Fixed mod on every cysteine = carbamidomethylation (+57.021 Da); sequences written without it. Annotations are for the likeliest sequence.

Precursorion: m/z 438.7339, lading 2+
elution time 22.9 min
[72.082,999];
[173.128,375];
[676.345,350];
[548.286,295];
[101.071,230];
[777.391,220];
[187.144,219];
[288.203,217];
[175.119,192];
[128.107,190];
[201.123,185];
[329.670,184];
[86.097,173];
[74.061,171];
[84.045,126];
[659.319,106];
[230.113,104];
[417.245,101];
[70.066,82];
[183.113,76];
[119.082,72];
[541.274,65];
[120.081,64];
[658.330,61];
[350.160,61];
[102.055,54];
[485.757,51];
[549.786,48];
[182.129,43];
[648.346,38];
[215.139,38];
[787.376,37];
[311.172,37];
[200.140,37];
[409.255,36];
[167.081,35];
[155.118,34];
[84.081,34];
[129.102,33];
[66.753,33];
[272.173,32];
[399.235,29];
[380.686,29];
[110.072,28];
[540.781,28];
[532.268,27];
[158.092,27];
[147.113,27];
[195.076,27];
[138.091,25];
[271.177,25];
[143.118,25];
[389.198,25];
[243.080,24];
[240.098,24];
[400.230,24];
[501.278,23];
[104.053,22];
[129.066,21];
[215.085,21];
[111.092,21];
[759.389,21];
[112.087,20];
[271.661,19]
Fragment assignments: 175.119 (y1 +R), 288.203 (y2 +L), 417.245 (y3 +E), 548.286 (y4 +M), 676.345 (y5 +Q), 777.391 (y6 +T), 389.198 (y6²⁺), 201.123 (b2 +VT), 158.092 (y1-NH3), 271.177 (y2-NH3), 399.235 (y3-H2O), 658.330 (y5-H2O), 659.319 (y5-NH3), 329.670 (y5-H2O²⁺), 380.686 (y6-NH3²⁺), 183.113 (b2-H2O), 311.172 (b3-H2O), 173.128 (a2), 230.113 (int. TQ), 72.082 (imm V), 74.061 (imm T), 84.045 (imm E-H2O), 86.097 (imm L/I), 101.071 (imm Q), 102.055 (imm E), 104.053 (imm M), 112.087 (imm R-NH3)
Candidate: VTQMELR
Chance of being right: 99%
Calculated mass: 875.4535 Da
Precursor mass error: -0.3 ppm
Explained intensity: 73%
Cleavages seen: 6 of 6
Species: Myxococcus xanthus
Measured neutral mass: 875.453 Da

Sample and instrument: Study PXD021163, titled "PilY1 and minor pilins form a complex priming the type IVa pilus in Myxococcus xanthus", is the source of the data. Biological source: Myxococcus xanthus DK 1622. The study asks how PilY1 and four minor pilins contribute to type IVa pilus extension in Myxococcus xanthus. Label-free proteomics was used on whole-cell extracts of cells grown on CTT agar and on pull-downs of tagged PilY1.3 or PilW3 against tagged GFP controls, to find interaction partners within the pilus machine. Recorded for this sample: strain: DK1622 derivative. The sample was digested using trypsin. Run on Q Exactive.